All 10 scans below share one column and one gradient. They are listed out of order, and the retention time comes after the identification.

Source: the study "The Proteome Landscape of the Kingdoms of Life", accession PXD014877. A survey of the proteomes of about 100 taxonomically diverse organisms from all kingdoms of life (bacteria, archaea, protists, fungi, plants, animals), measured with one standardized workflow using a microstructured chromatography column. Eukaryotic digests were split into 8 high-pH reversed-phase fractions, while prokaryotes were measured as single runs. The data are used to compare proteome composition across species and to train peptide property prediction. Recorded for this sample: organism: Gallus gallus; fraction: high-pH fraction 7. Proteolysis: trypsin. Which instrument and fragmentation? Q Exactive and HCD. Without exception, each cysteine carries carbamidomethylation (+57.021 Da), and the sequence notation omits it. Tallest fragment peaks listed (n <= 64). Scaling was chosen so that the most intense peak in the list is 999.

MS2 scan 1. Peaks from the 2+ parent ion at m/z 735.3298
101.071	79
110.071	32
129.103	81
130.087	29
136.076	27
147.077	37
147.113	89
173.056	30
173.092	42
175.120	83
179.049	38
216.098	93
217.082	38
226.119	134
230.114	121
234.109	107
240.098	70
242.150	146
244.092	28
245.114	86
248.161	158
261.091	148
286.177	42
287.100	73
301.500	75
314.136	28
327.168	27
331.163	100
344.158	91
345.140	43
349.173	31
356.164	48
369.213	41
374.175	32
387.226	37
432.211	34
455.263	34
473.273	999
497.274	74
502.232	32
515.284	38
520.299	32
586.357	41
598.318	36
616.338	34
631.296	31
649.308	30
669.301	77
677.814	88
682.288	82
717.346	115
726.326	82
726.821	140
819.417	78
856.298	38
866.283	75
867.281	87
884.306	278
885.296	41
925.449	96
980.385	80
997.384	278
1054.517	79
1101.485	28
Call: N(+0.98)GNEEDSHIPQTK, very high
Assignments:
147.113	y1
248.161	y2
473.273	y4
586.357	y5
1054.517	y9
649.308	y11²⁺
677.814	y12²⁺
173.056	b2
287.100	b3
884.306	b8
997.384	b9
129.103	y1-H2O
130.087	y1-NH3
455.263	y4-H2O
669.301	y12-NH3²⁺
867.281	b8-NH3
726.326	precursor-H2O²⁺
726.821	precursor-NH3²⁺
216.098	int. NE-CO
226.119	int. PQ
230.114	int. QT
244.092	int. NE
327.168	int. PQT
101.071	Imm-Q
110.071	Imm-H
Retention time: 38.2 min

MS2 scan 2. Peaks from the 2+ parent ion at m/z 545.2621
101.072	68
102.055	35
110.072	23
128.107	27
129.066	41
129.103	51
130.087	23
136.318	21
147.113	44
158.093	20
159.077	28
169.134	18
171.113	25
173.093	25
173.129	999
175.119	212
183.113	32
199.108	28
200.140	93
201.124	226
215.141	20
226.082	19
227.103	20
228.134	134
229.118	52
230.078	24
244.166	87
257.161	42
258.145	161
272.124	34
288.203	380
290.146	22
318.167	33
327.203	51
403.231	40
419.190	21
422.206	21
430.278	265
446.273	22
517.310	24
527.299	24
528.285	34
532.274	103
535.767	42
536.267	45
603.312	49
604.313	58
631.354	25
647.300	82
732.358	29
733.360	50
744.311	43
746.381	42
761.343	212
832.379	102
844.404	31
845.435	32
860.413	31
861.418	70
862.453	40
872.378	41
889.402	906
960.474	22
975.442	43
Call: SLGANDEDIR, very high
Assignments:
175.119	y1
288.203	y2
403.231	y3
532.274	y4
647.300	y5
761.343	y6
832.379	y7
889.402	y8
201.124	b2
258.145	b3
158.093	y1-NH3
744.311	y6-NH3
872.378	y8-NH3
183.113	b2-H2O
173.129	a2
101.072	int. GA-CO
129.066	int. GA
171.113	int. LG
229.118	int. DI
230.078	int. ND
102.055	Imm-E
Retention time: 49.8 min

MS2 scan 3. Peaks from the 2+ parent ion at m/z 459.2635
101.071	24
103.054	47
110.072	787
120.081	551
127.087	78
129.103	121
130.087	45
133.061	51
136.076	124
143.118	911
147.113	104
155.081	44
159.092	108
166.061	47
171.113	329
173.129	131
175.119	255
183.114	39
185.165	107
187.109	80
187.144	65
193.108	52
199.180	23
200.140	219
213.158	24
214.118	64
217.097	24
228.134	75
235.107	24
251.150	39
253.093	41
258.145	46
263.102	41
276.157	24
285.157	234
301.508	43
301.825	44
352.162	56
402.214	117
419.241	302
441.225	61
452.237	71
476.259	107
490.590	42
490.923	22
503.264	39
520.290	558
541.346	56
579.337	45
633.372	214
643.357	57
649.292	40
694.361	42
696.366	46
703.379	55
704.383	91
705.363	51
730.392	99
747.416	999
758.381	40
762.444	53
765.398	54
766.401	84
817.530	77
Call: AVNITPFR, very high
Assignments:
175.119	y1
419.241	y3
520.290	y4
633.372	y5
747.416	y6
171.113	b2
285.157	b3
402.214	y3-NH3
503.264	y4-NH3
730.392	y6-NH3
143.118	a2
200.140	int. NI-CO
214.118	int. VN
228.134	int. NI
120.081	Imm-F
Retention time: 94.5 min

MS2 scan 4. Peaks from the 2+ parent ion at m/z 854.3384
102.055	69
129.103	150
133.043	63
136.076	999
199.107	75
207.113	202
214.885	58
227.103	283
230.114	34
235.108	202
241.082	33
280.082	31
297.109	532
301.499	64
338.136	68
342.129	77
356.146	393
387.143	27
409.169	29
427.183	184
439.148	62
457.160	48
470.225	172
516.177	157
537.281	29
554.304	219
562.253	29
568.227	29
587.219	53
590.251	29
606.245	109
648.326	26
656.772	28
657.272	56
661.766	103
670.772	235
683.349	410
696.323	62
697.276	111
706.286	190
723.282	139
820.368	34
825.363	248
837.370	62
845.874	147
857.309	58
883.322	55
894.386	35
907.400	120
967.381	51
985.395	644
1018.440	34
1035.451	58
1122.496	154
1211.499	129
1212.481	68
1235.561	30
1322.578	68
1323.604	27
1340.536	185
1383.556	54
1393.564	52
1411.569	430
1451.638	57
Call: KPEDPEECPEEAYD, very high
Assignments:
297.109	y2
723.282	y6
883.322	y7
470.225	b4
696.323	b6
825.363	b7
985.395	b8
1211.499	b10
606.245	b10²⁺
1340.536	b11
670.772	b11²⁺
1411.569	b12
706.286	b12²⁺
967.381	b8-H2O
661.766	b11-H2O²⁺
1393.564	b12-H2O
697.276	b12-H2O²⁺
199.107	int. PE-CO
207.113	int. AY-CO
227.103	int. PE
235.108	int. AY
338.136	int. PEE-H2O
342.129	int. PED
356.146	int. PEE
427.183	int. PEEA
516.177	int. PEEC
568.227	int. PEDPE
590.251	int. PEEAY
102.055	Imm-E
133.043	Imm-C(cam)
136.076	Imm-Y
Retention time: 55.9 min

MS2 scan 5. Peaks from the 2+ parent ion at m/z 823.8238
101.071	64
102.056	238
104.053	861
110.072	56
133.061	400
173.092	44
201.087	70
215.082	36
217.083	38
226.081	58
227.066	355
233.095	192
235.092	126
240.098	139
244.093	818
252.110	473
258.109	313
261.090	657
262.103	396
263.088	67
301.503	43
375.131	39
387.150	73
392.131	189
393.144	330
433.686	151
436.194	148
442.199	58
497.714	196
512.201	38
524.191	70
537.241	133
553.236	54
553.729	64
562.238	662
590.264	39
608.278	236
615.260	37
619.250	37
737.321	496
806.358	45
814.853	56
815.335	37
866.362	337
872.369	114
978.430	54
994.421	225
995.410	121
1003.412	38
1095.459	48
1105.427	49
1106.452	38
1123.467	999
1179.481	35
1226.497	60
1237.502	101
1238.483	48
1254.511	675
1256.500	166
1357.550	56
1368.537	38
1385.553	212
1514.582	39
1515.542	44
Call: HNPSTAEEQEMMEN, very high
Assignments:
133.061	y1
262.103	y2
393.144	y3
524.191	y4
252.110	b2
436.194	b4
537.241	b5
608.278	b6
737.321	b7
866.362	b8
433.686	b8²⁺
994.421	b9
497.714	b9²⁺
1123.467	b10
562.238	b10²⁺
1254.511	b11
1385.553	b12
1514.582	b13
244.093	y2-H2O
375.131	y3-H2O
590.264	b6-H2O
1106.452	b10-NH3
553.236	b10-H2O²⁺
553.729	b10-NH3²⁺
619.250	b11-NH3²⁺
1368.537	b12-NH3
1357.550	a12
173.092	int. TA
201.087	int. AE
233.095	int. EM-CO
235.092	int. MM-CO
240.098	int. EQ-H2O
258.109	int. EQ
261.090	int. EM
263.088	int. MM
387.150	int. EEQ
392.131	int. EMM
615.260	int. PSTAEE
101.071	Imm-Q
102.056	Imm-E
104.053	Imm-M
110.072	Imm-H
Retention time: 54.2 min

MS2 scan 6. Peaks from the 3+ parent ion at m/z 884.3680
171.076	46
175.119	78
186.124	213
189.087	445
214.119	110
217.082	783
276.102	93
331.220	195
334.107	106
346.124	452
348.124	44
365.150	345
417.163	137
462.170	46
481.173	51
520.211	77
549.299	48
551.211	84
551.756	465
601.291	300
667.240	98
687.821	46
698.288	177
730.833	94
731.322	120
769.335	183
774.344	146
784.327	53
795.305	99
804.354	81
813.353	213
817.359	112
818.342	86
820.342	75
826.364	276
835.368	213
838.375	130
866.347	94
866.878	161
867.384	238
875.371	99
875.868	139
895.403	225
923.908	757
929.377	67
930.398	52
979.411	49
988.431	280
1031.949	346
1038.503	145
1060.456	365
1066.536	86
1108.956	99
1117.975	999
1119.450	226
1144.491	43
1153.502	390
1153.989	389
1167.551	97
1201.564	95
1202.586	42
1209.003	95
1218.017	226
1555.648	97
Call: SEEAN(+0.98)GSEGGGGASSGDVPCAAGEADRR, very high
Assignments:
175.119	y1
331.220	y2
551.756	y10²⁺
1201.564	y11
601.291	y11²⁺
730.833	y14²⁺
774.344	y15²⁺
838.375	y17²⁺
866.878	y18²⁺
895.403	y19²⁺
923.908	y20²⁺
988.431	y21²⁺
1031.949	y22²⁺
1060.456	y23²⁺
1117.975	y24²⁺
1153.502	y25²⁺
1218.017	y26²⁺
217.082	b2
346.124	b3
417.163	b4
979.411	y21-H2O²⁺
1108.956	y24-H2O²⁺
1144.491	y25-H2O²⁺
1209.003	y26-H2O²⁺
189.087	a2
867.384	y18²⁺ 13C
Retention time: 50.3 min

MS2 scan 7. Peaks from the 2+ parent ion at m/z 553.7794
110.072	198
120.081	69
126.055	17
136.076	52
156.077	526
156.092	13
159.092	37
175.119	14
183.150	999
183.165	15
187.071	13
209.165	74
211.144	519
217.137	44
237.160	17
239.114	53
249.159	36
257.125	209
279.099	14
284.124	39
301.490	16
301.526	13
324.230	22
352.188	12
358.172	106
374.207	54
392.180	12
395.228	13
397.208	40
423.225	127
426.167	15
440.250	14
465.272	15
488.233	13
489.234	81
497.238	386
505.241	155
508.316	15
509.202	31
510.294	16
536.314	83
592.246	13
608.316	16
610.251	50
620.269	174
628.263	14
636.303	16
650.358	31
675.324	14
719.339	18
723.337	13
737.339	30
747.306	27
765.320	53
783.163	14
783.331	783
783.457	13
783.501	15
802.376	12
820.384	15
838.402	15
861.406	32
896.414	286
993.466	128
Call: IPIYDFTTH, very high
Assignments:
156.077	y1
257.125	y2
358.172	y3
505.241	y4
620.269	y5
783.331	y6
896.414	y7
993.466	y8
497.238	y8²⁺
211.144	b2
324.230	b3
239.114	y2-H2O
765.320	y6-H2O
488.233	y8-H2O²⁺
183.150	a2
279.099	int. YD
374.207	int. PIY
392.180	int. IYD
426.167	int. YDF
489.234	int. PIYD
636.303	int. PIYDF
110.072	Imm-H
120.081	Imm-F
136.076	Imm-Y
Retention time: 117.4 min

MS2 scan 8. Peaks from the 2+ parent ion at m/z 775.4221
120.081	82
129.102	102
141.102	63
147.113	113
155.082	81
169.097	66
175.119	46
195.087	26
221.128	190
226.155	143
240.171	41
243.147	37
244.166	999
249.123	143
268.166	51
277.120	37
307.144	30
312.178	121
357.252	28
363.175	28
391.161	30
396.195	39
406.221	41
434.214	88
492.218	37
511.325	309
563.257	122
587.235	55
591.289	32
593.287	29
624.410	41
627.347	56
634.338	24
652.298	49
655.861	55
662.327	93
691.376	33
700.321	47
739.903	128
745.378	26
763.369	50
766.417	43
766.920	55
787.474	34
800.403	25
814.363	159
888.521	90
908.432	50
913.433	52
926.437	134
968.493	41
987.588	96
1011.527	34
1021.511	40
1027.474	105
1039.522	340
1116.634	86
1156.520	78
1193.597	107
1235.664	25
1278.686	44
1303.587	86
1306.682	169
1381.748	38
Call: APAGHEVTYLPGLPK, very high
Assignments:
147.113	y1
244.166	y2
357.252	y3
511.325	y5
624.410	y6
787.474	y7
888.521	y8
987.588	y9
1116.634	y10
627.347	y11²⁺
655.861	y12²⁺
1381.748	y13
691.376	y13²⁺
739.903	y14²⁺
169.097	b2
434.214	b5
563.257	b6
662.327	b7
763.369	b8
926.437	b9
1039.522	b10
1193.597	b12
1306.682	b13
129.102	y1-H2O
226.155	y2-H2O
908.432	b9-H2O
1021.511	b10-H2O
141.102	a2
406.221	a5
1011.527	a10
1278.686	a13
766.417	precursor-H2O²⁺
155.082	int. PG
195.087	int. GH
268.166	int. LPG
363.175	int. PAGH
492.218	int. PAGHE
591.289	int. PAGHEV
766.920	precursor-H2O²⁺ 13C
Retention time: 106.7 min

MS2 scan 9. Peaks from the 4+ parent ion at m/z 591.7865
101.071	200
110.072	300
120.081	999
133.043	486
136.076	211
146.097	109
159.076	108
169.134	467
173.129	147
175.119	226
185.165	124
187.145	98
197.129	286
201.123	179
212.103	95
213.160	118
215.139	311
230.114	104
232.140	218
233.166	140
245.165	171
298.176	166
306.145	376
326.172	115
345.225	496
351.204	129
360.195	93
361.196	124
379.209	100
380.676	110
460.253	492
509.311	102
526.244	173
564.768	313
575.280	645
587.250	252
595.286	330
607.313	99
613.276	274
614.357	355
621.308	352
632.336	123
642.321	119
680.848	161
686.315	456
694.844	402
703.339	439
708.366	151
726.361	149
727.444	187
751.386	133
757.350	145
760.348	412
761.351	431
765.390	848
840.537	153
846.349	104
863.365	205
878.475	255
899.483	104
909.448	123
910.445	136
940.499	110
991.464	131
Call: PVTCEVAPHHLFLCQDDLGR, very high
Assignments:
175.119	y1
232.140	y2
345.225	y3
460.253	y4
575.280	y5
703.339	y6
863.365	y7
197.129	b2
298.176	b3
587.250	b5
686.315	b6
757.350	b7
991.464	b9
564.768	b10²⁺
621.308	b11²⁺
694.844	b12²⁺
751.386	b13²⁺
846.349	y7-NH3
169.134	a2
173.129	int. VT-CO
201.123	int. VT
632.336	int. PHHLF
101.071	Imm-Q
110.072	Imm-H
120.081	Imm-F
133.043	Imm-C(cam)
Retention time: 133.5 min

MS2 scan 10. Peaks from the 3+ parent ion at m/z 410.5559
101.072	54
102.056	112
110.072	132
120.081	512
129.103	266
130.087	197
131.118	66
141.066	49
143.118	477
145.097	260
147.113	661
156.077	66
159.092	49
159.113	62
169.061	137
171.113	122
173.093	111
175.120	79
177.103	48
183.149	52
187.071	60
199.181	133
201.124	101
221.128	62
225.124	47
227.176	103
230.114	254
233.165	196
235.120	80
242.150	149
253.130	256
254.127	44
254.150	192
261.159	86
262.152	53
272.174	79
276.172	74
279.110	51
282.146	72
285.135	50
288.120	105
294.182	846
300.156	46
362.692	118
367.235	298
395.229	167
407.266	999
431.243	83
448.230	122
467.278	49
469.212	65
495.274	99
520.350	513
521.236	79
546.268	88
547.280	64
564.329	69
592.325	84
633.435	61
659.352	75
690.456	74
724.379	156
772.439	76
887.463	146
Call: AVTADLLDHFK, very high
Assignments:
147.113	y1
294.182	y2
431.243	y3
546.268	y4
659.352	y5
772.439	y6
887.463	y7
171.113	b2
129.103	y1-H2O
130.087	y1-NH3
276.172	y2-H2O
254.150	b3-H2O
143.118	a2
288.120	int. TAD
300.156	int. ADL
110.072	Imm-H
120.081	Imm-F
Retention time: 121.7 min